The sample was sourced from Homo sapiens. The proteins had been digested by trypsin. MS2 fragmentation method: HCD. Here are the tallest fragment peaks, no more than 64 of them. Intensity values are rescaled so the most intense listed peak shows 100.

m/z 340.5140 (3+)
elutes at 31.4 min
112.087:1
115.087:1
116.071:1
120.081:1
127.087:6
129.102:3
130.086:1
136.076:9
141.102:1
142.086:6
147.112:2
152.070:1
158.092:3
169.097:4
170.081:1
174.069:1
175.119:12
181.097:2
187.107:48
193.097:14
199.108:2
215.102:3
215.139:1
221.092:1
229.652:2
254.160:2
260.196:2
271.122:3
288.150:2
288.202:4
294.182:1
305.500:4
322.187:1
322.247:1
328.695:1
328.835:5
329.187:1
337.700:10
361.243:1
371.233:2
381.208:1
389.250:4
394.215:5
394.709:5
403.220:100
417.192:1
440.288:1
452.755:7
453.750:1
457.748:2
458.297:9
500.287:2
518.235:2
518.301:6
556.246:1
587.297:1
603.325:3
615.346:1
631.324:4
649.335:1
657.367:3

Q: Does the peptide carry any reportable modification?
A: None.

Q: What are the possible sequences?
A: DVMRETIR, almost certain

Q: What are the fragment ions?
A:
m/z 112.09: imm. R-NH3
m/z 158.09: y1-NH3
m/z 175.12: y1
m/z 187.11: a2
m/z 215.10: b2
m/z 215.14: TI internal
m/z 288.15: MR internal
m/z 288.20: y2
m/z 328.70: y5-H2O++
m/z 329.19: y5-NH3++
m/z 337.70: y5++
m/z 389.25: y3
m/z 394.22: y6-H2O++
m/z 394.71: y6-NH3++
m/z 403.22: y6++
m/z 417.19: MRE internal
m/z 452.76: y7++
m/z 500.29: y4-H2O
m/z 518.24: MRET internal
m/z 657.37: y5-NH3